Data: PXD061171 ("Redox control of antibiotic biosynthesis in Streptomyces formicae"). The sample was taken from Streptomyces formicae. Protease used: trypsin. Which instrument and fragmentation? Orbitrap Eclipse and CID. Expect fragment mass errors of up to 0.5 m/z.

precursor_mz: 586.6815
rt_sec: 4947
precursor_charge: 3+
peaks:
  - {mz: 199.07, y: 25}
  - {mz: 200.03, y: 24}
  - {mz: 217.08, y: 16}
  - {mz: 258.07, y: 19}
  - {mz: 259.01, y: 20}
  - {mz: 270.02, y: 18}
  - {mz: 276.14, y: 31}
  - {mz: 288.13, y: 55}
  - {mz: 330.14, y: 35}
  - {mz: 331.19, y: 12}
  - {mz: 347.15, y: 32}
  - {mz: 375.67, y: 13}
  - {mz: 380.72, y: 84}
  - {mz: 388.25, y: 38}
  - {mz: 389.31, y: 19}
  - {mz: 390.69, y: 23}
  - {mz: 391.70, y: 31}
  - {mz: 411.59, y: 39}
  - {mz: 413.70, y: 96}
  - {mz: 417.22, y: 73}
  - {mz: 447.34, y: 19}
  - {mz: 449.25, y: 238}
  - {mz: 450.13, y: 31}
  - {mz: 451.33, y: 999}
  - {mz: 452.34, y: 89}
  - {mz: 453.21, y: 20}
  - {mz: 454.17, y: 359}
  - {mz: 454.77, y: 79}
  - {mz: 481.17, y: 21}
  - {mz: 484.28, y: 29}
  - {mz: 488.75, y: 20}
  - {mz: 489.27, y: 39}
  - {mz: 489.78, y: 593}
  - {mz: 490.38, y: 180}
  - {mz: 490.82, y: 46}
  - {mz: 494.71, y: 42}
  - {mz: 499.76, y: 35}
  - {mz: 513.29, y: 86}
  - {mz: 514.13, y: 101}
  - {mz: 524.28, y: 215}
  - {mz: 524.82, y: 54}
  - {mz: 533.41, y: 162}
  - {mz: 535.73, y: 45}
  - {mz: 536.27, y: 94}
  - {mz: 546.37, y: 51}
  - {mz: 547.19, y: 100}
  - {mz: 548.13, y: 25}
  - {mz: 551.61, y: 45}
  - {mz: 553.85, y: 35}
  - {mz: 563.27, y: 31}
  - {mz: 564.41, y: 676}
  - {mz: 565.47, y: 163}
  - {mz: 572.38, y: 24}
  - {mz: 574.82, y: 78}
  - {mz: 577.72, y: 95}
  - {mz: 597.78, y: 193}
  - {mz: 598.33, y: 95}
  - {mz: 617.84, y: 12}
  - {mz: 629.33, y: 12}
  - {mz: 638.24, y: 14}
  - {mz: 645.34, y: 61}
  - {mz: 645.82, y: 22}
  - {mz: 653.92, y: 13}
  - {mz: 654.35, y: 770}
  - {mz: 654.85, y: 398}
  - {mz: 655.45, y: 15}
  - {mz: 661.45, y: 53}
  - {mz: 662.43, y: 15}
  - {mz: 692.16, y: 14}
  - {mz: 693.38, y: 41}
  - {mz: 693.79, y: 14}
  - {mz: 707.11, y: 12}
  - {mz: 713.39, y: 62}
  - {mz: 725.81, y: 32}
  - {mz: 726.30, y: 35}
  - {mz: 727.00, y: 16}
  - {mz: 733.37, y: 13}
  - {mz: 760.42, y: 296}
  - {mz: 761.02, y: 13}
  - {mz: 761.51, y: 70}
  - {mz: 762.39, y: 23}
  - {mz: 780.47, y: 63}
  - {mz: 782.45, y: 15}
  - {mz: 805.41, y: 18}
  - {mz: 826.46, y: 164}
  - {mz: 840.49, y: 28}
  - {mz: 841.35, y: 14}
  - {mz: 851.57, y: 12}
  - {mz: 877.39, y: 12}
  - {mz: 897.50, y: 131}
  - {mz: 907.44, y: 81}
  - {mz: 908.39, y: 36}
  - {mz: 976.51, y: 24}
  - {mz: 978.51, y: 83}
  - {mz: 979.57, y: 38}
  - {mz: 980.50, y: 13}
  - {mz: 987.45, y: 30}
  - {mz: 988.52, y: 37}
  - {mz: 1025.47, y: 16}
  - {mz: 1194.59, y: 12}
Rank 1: [TMTpro]-GEGLVFASELK[TMTpro], very high, 99%
Formula: C68[13C]14H134N14[15N]4O23
Matched intensity: 58%
From protein: asparagine synthase (glutamine-hydrolyzing) (KY5_0162c, A0A291Q0G2)
Species: Streptomyces formicae
Observed mass: 1757.023 Da
Interpreted peaks: {"b5 2+": 380.72, "y1": 451.33, "y1 M+1": 452.34, "b6 2+": 454.17, "b7 2+": 489.78, "y6 2+": 499.76, "b8-H2O 2+": 524.28, "b8 2+": 533.41, "y2-H2O": 546.37, "y2": 564.41, "y2 M+1": 565.47, "b9 2+": 597.78, "b10 2+": 654.35, "b4": 661.45, "b4 M+1": 662.43, "y3": 693.38, "b5": 760.42, "y4": 780.47, "b6": 907.44, "b6 M+1": 908.39, "b7": 978.51, "b7 M+1": 979.57}